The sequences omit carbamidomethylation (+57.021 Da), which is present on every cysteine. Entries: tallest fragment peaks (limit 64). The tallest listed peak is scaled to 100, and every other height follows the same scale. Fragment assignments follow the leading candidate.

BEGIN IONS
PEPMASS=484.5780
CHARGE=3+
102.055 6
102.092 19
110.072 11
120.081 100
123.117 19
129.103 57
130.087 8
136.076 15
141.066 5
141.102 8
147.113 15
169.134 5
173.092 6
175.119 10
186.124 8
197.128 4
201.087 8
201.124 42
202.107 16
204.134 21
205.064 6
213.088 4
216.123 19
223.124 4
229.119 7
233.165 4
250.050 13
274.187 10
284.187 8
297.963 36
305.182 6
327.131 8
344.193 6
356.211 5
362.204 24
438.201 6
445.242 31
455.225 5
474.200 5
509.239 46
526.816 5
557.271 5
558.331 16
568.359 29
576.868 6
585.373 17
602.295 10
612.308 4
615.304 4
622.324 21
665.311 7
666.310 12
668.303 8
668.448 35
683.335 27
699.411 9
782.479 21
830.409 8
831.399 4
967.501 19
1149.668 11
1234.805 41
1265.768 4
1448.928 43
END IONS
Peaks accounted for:
m/z 147.113: y(1)
m/z 204.134: y(2)
m/z 305.182: y(3)
m/z 362.204: y(4)
m/z 509.239: y(5)
m/z 622.324: y(6)
m/z 612.308: y(11)²⁺
m/z 229.119: b(2)
m/z 683.335: b(6)
m/z 830.409: b(7)
m/z 129.103: y(1)-H2O
m/z 130.087: y(1)-NH3
m/z 186.124: y(2)-H2O
m/z 344.193: y(4)-H2O
m/z 173.092: y(4)-NH3²⁺
m/z 445.242: y(5)-CH4SO
m/z 666.310: b(6)-NH3
m/z 201.124: a(2)
m/z 327.131: internal PDN
m/z 455.225: internal KPDN
m/z 474.200: internal PDNF
m/z 120.081: F immonium
Candidates, best first:
#1 DIKPDNFLM(ox)GTGK (prob. 99%)
Modified residues: oxidation on M9; Formula: C63H102N16O21S; Monoisotopic mass: 1450.7126 Da; Matched intensity: 47%; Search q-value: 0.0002

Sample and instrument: The specimen is from Trypanosoma brucei. Protein digestion was performed with trypsin. Spectra from Q Exactive. Fragment m/z values are singly charged equivalents where a charge could be assigned, and as recorded otherwise.